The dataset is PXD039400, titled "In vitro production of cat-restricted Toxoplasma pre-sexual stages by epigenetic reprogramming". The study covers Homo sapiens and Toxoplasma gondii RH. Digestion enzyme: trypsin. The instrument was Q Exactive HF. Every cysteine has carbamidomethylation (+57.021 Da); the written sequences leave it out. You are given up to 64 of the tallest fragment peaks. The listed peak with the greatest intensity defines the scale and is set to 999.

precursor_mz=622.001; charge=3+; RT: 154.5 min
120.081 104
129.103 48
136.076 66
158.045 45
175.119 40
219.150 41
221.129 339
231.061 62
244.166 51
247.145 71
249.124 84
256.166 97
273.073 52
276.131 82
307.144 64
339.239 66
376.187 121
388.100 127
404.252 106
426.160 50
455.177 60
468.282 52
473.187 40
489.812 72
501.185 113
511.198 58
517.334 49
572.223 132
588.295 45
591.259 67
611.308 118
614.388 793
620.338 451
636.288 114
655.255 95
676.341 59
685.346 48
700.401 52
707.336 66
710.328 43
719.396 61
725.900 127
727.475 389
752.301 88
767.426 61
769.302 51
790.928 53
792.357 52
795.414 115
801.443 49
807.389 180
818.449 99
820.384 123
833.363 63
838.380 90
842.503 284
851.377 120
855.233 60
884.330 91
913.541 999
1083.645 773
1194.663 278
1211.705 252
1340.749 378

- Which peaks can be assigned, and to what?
  - 913.541: y8+
- 614.388: y5+
- 1083.645: y10+
- 727.475: y6+
- 1340.749: y12+
- 221.129: a2+
- 842.503: y7+
- 1211.705: y11+
- 725.900: y13-H2O++
- 404.252: y3+
- 120.081: immonium F
- 838.380: b7+
- 249.124: b2+
- 339.239: PIK internal
- 468.282: PIKE internal
- 517.334: y4+
- 129.103: y1-H2O+

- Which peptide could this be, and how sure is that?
  TFFQEQGIADLPIKEK
Certainty: 99%
Other candidates: n/a

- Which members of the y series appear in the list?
  y3, y4, y5, y6, y7, y8, y10, y11 and y12.

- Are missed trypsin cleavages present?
  1, on the C-terminal side of K14.

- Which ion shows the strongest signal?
  Ion: y8+. m/z: 913.541. Corresponds to the last 8 residues (ADLPIKEK), charge 1+.